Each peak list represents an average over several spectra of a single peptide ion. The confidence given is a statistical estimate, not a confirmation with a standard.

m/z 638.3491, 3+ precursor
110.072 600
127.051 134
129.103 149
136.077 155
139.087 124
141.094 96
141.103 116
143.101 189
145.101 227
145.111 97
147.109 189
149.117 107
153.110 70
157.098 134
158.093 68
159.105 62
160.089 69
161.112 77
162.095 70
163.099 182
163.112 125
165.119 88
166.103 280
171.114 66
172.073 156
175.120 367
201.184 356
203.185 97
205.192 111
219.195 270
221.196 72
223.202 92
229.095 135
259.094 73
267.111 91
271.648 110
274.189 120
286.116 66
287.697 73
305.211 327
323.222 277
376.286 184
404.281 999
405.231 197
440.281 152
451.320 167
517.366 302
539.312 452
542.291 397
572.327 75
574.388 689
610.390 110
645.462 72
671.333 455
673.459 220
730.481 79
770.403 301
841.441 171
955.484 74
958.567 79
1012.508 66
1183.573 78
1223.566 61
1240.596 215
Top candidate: [iTRAQ8plex]-VIGVGGGGGNAVEHMVR
Estimated confidence: almost certain, 99%
Calculated mass: 1912.0256 Da; Share of listed intensity explained: 59%; Backbone bonds with an ion: 14 of 16; From protein: Cell division protein FtsZ (ftsZ, P0A9A6); Protein positions: 15-31; Species: Escherichia coli
Peak identities: 110.07 is imm H, 129.10 is int GV-CO, 157.10 is int GV, 158.09 is y1-NH3, 171.11 is int IG, 172.07 is int GN, 175.12 is y1, 229.10 is int GGN, 267.11 is int EH, 271.65 is y4++, 274.19 is y2, 286.12 is int GGGN, 305.21 is cleaved tag, 376.29 is a1, 404.28 is b1, 405.23 is y3, 517.37 is b2, 542.29 is y4, 574.39 is b3, 645.46 is a4, 671.33 is y5, 673.46 is b4, 730.48 is b5, 770.40 is y6, 841.44 is y7, 955.48 is y8, 958.57 is b9, 1012.51 is y9, 1183.57 is y12, 1223.57 is y13-NH3, 1240.60 is y13

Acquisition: Derived from Escherichia coli. The fragments were produced by HCD.